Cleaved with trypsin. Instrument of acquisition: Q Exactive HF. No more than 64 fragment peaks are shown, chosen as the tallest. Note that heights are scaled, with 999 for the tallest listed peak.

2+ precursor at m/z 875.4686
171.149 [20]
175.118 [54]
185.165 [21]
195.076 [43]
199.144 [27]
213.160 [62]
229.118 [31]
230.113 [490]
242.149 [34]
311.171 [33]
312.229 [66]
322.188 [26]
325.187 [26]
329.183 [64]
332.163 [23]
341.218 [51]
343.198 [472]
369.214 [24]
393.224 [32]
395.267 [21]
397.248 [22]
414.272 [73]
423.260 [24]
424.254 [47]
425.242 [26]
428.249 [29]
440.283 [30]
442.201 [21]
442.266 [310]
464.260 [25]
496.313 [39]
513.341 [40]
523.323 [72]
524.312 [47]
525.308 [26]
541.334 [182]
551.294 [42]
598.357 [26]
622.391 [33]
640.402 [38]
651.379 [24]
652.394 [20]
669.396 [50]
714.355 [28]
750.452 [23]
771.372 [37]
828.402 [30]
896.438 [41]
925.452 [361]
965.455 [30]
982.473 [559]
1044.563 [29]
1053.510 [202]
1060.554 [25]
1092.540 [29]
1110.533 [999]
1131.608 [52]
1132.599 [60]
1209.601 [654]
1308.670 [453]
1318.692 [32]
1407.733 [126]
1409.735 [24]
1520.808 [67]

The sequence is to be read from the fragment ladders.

At charge 2+, a precursor m/z of 875.4686 gives a neutral mass of 1748.923 Da.

y ladder (C-terminus first), start = water + proton (19.018):
y1 175.118: +156.100 = R
y2 322.188: +147.070 = F
y3 393.224: +71.036 = A
y4 464.260: +71.036 = A
y5 551.294: +87.034 = S
y6 714.355: +163.061 = Y
y7 771.372: +57.017 = G
y8 828.402: +57.030 = G
y9 925.452: +97.050 = P
y10 982.473: +57.021 = G
y11 1053.510: +71.037 = A
y12 1110.533: +57.023 = G
y13 1209.601: +99.068 = V
y14 1308.670: +99.069 = V
y15 1407.733: +99.063 = V
y16 1520.808: +113.075 = L/I
Step from the final y ion to the whole peptide (MH+): 229.12 = perhaps Q + T (order unknown)

b series read N-terminus first; origin at a proton (1.007):
b2 230.113: +229.106 = perhaps Q + T (order unknown)
b3 343.198: +113.085 = L/I
b4 442.266: +99.068 = V
b5 541.334: +99.068 = V
b6 640.402: +99.068 = V

Sequence with mass gaps: [229.106 Da]LVVVGAGPGGYSAAFR. I and L are not distinguished.

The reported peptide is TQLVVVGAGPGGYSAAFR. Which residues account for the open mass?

229.106 = TQ (calculated 229.106)
Its calculated mass is 1748.921 Da, and the precursor gives 1748.923.

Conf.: very high
Identified fragments:
- y12+, 1110.533
- y13+, 1209.601
- y10+, 982.473
- b2+, 230.113
- b3+, 343.198
- y14+, 1308.670
- y9+, 925.452
- b4+, 442.266
- y11+, 1053.510
- b5+, 541.334
- y15+, 1407.733
- a4+, 414.272
- b5-H2O+, 523.323
- y16+, 1520.808
- internal LVV, 312.229
- internal LV, 213.160
- y1+, 175.118
- internal QLV, 341.218
- b5-NH3+, 524.312
- b4-H2O+, 424.254
- y5+, 551.294
- a5+, 513.341
- b6+, 640.402
- y7+, 771.372
- internal QL, 242.149
- b6-H2O+, 622.391
- y3+, 393.224
- y10-NH3+, 965.455
- y8+, 828.402
- y6+, 714.355
- internal VV, 199.144
- y2+, 322.188
- b4-NH3+, 425.242
- b3-H2O+, 325.187
- y4+, 464.260
- b8-H2O+, 750.452
- internal LV-CO, 185.165
- internal VV-CO, 171.149